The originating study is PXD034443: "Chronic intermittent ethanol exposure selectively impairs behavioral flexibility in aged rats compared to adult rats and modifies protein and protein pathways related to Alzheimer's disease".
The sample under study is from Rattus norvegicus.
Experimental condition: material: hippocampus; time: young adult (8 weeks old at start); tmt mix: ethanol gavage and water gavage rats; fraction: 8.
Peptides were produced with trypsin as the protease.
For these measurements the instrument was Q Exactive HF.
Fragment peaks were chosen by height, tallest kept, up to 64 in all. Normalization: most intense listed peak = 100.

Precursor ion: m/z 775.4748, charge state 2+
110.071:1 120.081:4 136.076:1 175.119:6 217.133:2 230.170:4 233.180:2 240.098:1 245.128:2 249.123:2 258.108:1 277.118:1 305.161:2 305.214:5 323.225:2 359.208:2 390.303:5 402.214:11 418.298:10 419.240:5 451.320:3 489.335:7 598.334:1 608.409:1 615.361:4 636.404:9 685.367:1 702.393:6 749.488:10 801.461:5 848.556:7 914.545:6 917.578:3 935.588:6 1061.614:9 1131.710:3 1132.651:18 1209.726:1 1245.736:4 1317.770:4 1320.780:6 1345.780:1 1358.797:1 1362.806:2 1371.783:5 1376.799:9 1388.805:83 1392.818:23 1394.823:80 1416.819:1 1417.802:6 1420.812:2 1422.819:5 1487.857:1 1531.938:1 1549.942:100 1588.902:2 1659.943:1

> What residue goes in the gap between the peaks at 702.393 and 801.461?
Gap 99.068: valine (V), residue mass 99.068.

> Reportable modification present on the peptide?
Yes; a TMTpro tag on the N-terminus.

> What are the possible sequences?
[+304.2071]-LAFLVSPVPFR
Posterior probability: 99%

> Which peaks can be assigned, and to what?
120.081 -> imm(F); 175.119 -> y1; 305.161 -> y2-NH3; 305.214 -> intact tag; 390.303 -> a1; 402.214 -> y3-NH3; 418.298 -> b1; 419.240 -> y3; 489.335 -> b2; 598.334 -> y5-NH3; 608.409 -> a3; 615.361 -> y5; 636.404 -> b3; 685.367 -> y6-NH3; 702.393 -> y6; 749.488 -> b4; 801.461 -> y7; 848.556 -> b5; 914.545 -> y8; 917.578 -> b6-H2O; 935.588 -> b6; 1061.614 -> y9; 1131.710 -> b8; 1132.651 -> y10; 1549.942 -> parent

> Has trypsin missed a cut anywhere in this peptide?
No site was missed.